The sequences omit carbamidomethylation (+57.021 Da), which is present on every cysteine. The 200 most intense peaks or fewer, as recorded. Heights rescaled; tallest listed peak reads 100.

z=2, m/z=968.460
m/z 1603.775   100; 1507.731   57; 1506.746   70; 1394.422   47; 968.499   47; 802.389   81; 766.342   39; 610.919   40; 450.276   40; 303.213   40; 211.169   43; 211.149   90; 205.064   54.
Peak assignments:
| m/z | ion |
|---|---|
| 1603.775 | y14 |
| 802.389 | y14++ |
| 1506.746 | y13 |
| 205.064 | b2 |
| 303.213 | y2 |
Candidates, best first:
- GM(+15.99)QPPIDETFTAEAEKR (prob. 90%)
Monoisotopic mass: 1934.9044 Da
Share of listed intensity explained: 46%
Precursor neutral mass: 1934.905 Da
Stretches of unproven order: G1-M2, P5-E15, K16-R17

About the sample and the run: The study covers Synechococcus sp. and Picosynechococcus sp. PCC 7002. The protein sample was treated with trypsin for digestion. MS used: Q Exactive HF-X. Peaks come from MaxQuant's processed lists, in which most multiply charged fragments are given as 1+.